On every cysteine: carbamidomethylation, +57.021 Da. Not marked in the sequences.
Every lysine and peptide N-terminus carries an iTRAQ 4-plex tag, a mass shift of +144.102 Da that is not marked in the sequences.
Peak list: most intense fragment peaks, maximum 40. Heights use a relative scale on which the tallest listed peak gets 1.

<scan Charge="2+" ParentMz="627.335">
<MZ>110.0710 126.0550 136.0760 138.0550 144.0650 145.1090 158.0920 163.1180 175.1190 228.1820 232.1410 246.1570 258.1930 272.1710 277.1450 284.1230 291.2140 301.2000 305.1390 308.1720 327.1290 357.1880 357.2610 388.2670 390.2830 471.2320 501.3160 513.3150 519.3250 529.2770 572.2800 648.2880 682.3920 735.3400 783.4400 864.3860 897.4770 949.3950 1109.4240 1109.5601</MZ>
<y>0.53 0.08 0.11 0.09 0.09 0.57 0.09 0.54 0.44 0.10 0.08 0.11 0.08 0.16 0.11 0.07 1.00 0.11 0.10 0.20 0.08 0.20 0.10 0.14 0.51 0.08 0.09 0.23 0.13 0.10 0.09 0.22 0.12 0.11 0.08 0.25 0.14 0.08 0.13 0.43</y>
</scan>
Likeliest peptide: PDNTYEVK - very high
Chemical formula: C50[13C]6H88N12[15N]2O18; Calculated monoisotopic mass: 1252.6543 Da; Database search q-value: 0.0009; Neutral mass: 1252.655 Da; Residues the ladder does not order: P1-D2
Ion assignments:
ion	m/z
y1	291.2140
y2	390.2830
y3	519.3250
y4	682.3920
y5	783.4400
y6	897.4770
b2	357.1880
b3	471.2320
b4	572.2800
b5	735.3400
b6	864.3860
y3-H2O	501.3160
immonium Y	136.0760
cleaved tag	145.1090

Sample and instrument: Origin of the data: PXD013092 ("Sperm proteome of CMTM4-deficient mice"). Sample source (organism): Mus musculus. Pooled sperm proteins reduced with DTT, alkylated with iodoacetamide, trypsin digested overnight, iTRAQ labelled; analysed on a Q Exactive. Experimental condition: material: sperm; itraq mix: Cmtm4 knockout and wild type. Protease for the digest: trypsin. Spectra were acquired on Q Exactive.